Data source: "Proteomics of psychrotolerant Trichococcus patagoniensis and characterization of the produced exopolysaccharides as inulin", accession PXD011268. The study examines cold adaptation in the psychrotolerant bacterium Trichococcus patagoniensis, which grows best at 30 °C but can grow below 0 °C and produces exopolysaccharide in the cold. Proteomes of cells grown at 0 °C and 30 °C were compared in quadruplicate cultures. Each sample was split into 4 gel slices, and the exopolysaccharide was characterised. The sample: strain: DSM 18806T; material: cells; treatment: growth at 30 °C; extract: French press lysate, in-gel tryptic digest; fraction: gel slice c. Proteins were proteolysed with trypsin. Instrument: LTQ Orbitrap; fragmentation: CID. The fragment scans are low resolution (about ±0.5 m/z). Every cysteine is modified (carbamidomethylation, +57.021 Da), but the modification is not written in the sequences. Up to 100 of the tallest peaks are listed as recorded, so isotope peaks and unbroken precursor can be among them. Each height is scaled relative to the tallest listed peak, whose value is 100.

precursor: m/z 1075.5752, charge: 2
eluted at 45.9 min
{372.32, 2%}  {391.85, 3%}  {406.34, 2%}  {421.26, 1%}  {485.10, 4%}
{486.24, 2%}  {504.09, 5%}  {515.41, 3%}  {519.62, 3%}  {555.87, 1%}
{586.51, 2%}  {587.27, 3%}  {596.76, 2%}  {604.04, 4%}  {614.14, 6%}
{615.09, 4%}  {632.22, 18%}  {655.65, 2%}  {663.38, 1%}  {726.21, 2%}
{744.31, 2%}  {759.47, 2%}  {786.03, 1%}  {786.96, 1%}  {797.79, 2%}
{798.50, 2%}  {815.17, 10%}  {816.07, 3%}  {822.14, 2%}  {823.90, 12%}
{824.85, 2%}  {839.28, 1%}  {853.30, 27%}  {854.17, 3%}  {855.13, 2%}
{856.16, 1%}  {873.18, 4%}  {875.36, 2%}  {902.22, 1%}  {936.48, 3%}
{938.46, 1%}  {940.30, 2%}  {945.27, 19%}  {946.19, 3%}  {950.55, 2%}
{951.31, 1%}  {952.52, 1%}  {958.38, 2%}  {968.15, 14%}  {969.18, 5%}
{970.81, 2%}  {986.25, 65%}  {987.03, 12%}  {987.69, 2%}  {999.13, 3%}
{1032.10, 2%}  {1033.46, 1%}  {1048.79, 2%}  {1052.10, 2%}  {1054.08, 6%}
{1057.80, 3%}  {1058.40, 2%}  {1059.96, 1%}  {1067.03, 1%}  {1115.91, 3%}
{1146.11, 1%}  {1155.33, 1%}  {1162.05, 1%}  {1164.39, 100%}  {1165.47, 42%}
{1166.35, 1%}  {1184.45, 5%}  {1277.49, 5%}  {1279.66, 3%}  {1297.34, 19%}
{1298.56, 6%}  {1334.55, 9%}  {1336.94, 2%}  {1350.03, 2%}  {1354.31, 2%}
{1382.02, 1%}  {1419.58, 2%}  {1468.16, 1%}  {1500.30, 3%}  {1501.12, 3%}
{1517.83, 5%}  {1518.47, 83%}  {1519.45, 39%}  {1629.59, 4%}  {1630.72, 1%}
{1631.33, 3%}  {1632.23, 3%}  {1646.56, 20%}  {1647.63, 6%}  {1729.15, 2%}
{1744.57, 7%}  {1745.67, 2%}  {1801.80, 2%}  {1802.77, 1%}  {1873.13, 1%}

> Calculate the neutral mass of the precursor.
2149.136 Da [(m/z − 1.00728) × 2].

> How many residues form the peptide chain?
The peptide has 21 residues.

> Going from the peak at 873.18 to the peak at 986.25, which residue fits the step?
The two peaks differ by 113.07; this matches leucine or isoleucine (L/I), residue mass 113.08.

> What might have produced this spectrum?
1. IFSGVQPSGIPTIGNYIGAMK [99%]

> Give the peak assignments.
* 504.09 = b5
* 604.04 = a6
* 614.14 = b6-H2O
* 632.22 = b6
* 815.17 = y16-H2O^2 or y16-NH3^2
* 823.90 = y16^2
* 853.30 = y8
* 854.17 = y8+i
* 873.18 = b9
* 945.27 = y19^2
* 968.15 = b10-H2O
* 986.25 = b10
* 1164.39 = y11
* 1165.47 = y11+i
* 1184.45 = b12
* 1277.49 = y12
* 1279.66 = b13-H2O
* 1297.34 = b13
* 1334.55 = y13
* 1518.47 = y15
* 1519.45 = y15+i
* 1629.59 = y16-NH3
* 1630.72 = y16-NH3+i
* 1646.56 = y16
* 1647.63 = y16+i
* 1744.57 = b17

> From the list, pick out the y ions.
y8, y11, y12, y13, y15, y16 and y19.

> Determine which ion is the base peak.
m/z 1164.39 is assigned as y11, that is, the last 11 residues (PTIGNYIGAMK), charge 1+.

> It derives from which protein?
Tryptophan--tRNA ligase (trpS, A0A2T5IQZ5), residues 5 to 25.

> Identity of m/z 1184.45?
m/z 1184.45, ion b12, the first 12 residues (IFSGVQPSGIPT), charge 1+.